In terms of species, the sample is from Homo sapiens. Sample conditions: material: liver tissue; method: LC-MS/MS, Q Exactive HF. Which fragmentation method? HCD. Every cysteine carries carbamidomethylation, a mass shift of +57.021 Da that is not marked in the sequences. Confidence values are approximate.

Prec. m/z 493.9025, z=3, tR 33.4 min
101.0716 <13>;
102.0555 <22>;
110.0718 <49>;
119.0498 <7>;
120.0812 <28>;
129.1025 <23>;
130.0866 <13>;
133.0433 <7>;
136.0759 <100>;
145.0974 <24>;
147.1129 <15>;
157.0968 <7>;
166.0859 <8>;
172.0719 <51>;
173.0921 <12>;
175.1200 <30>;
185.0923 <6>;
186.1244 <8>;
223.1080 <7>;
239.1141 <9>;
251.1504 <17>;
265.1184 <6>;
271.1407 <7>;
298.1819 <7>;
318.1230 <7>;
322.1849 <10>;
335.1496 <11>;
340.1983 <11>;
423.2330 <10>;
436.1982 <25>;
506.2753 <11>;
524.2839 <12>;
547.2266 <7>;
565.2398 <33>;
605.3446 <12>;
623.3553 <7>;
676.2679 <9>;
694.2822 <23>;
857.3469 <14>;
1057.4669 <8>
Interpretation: TALHTVYEETCR
Confidence in the match: firm, 99%
Precursor mass error: +2.2 ppm
Cleavages seen: 9 of 11
Fragment ions: 136.0759 -> imm Y, 110.0718 -> imm H, 565.2398 -> y4, 175.1200 -> y1, 436.1982 -> y3, 145.0974 -> a2, 694.2822 -> y5, 102.0555 -> imm E, 251.1504 -> internal LH, 857.3469 -> y6, 173.0921 -> b2, 524.2839 -> b5, 605.3446 -> b6-18, 335.1496 -> y2, 506.2753 -> b5-18, 423.2330 -> b4, 322.1849 -> internal ALH, 676.2679 -> y5-18, 239.1141 -> internal HT, 1057.4669 -> y8, 318.1230 -> y2-17, 133.0433 -> imm C(cam), 547.2266 -> y4-18, 623.3553 -> b6